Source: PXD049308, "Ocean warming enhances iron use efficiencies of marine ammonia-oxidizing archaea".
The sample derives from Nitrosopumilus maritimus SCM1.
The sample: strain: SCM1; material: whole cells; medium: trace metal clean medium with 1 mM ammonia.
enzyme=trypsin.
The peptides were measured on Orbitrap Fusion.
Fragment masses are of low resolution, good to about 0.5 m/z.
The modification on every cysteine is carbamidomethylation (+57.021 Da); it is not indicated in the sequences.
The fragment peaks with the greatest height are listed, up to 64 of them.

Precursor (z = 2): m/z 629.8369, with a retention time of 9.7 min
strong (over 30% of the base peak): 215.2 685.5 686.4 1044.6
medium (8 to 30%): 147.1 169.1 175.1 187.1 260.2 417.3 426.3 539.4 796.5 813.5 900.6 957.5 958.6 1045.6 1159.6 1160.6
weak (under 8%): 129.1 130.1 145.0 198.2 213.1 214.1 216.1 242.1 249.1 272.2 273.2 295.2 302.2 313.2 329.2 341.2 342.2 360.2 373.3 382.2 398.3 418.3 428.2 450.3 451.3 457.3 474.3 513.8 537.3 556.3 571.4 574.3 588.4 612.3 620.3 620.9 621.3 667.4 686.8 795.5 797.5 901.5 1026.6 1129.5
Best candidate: VDSGSQPNTIIK
Match probability: 99%
Mods: none; Elemental formula: C53H91N15O20; Theoretical neutral mass: 1257.6565 Da; Precursor mass error: +2.2 ppm; Intensity explained: 70%; Backbone bonds with an ion: 11 of 11; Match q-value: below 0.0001; Precursor neutral mass: 1257.659 Da; Order not fixed by the main ion series: none
Assignments: y6 at 685.5; y10 at 1044.6; y6 M+1 at 686.4; b2 at 215.2; y10 M+1 at 1045.6; y9 at 957.5; a2 at 187.1; y11 at 1159.6; y7-NH3 at 796.5; y8 at 900.6; y1 at 147.1; y11 M+1 at 1160.6; y7 at 813.5; y9 M+1 at 958.6; y2 at 260.2; y1-H2O at 129.1; y8 M+1 at 901.5; precursor-H2O(2+) at 620.9; b3 at 302.2; b6 at 574.3; y7-NH3 M+1 at 797.5; y3 at 373.3; y4 at 474.3; b6-H2O at 556.3; y5 at 588.4; y4-NH3 at 457.3; y7-H2O at 795.5; y2-H2O at 242.1; b5-H2O at 428.2; y10-H2O at 1026.6; y6-H2O at 667.4; b4-H2O at 341.2